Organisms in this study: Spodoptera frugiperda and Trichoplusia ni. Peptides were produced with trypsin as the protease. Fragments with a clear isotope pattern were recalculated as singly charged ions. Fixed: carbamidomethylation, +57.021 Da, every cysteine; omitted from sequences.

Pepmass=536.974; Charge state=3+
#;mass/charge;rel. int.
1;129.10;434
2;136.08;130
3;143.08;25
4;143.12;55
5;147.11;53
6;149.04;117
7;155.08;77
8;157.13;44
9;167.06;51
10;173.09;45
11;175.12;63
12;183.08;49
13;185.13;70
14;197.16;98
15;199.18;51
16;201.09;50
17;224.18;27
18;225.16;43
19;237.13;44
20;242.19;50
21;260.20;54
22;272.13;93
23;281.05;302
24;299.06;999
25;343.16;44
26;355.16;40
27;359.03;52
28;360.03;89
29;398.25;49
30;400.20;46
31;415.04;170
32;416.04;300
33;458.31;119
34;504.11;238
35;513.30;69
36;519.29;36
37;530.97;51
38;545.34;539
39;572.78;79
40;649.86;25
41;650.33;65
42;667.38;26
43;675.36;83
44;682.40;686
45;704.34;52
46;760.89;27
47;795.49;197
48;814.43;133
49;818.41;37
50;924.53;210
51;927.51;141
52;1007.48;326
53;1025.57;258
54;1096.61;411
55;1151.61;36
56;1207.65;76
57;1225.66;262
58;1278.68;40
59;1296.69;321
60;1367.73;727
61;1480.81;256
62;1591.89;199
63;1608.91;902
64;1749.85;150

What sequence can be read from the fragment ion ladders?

The precursor at m/z 536.974, charge 3+, has a neutral mass of 1607.900 Da.

For the y series, read from the C-terminus and start from water plus a proton (19.018):
y1 175.12: +156.10 = R
y(n) 458.31: +283.19 = an unassigned stretch
y(n) 545.34: +87.03 = S
y(n) 682.40: +137.06 = H
y(n) 795.49: +113.09 = L/I
y(n) 924.53: +129.04 = E
y(n) 1025.57: +101.04 = T
y(n) 1096.61: +71.04 = A
y(n) 1225.66: +129.05 = E
y(n) 1296.69: +71.03 = A
y(n) 1367.73: +71.04 = A
y(n) 1480.81: +113.08 = L/I
What is left from the last y ion to MH+: 128.10 = K

b series read N-terminus first; origin at a proton (1.007):
b2 242.19: +241.18 = tentatively K + L/I, order unknown
b(n) 814.43: +572.24 = an unassigned stretch
b(n) 927.51: +113.08 = L/I
b(n) 1151.61: +224.10 = tentatively H + S, order unknown

That gives KLAAEATELHS[gap 283.19]R; these steps do not settle the rest. Any L could be I.

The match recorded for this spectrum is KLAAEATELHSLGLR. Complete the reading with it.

283.19 Da is LGL, whose residues add up to 283.190.
Whole peptide: calculated 1607.900 Da, measured 1607.900.

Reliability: firm
Fragment ions:
ion	m/z
internal AA	143.08
internal AT-H2O	155.08
internal LA-CO	157.13
internal AT	173.09
y1	175.12
internal AE-H2O	183.08
internal LA	185.13
internal AE	201.09
b2-H2O	224.18
b2-NH3	225.16
b2	242.19
internal AAE	272.13
internal AAEA	343.16
y7^2	398.25
y4	458.31
parent-H2O^3	530.97
y5	545.34
b7-H2O	667.38
y13-H2O^2	675.36
y6	682.40
y7	795.49
b8	814.43
y8	924.53
b9	927.51
y9	1025.57
y10	1096.61
b11	1151.61
y11-H2O	1207.65
y11	1225.66
y12-H2O	1278.68
y12	1296.69
y13	1367.73
y14	1480.81
parent	1608.91